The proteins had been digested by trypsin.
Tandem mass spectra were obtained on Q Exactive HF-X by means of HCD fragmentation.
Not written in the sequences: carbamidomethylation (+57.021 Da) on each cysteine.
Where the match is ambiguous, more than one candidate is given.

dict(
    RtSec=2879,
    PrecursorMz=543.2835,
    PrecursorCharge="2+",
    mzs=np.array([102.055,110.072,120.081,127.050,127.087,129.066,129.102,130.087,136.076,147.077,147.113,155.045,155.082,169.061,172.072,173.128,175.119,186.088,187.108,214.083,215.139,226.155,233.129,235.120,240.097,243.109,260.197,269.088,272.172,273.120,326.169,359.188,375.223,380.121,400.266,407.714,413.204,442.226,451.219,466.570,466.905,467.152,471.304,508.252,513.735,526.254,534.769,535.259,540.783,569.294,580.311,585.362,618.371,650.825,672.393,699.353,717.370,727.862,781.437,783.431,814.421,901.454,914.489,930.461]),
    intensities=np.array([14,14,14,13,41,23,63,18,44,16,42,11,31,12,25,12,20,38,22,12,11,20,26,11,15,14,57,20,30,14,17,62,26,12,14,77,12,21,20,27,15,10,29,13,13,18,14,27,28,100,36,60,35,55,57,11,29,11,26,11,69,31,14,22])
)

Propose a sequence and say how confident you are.
- GNNQSPIDIK (confidence 99%)

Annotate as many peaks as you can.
[(129.102, "y1-H2O"), (130.087, "y1-NH3"), (147.113, "y1"), (155.045, "b2-NH3"), (172.072, "b2"), (260.197, "y2"), (269.088, "b3-NH3"), (326.169, "int(PID)"), (375.223, "y3"), (413.204, "int(SPID)"), (534.769, "precursor-NH3++"), (585.362, "y5"), (672.393, "y6"), (783.431, "y7-NH3"), (914.489, "y8")]

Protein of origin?
Carbonic anhydrase 1 (Ca1, P13634), residues 26 to 35.

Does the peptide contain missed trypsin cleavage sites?
No missed cleavages.

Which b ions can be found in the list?
b2.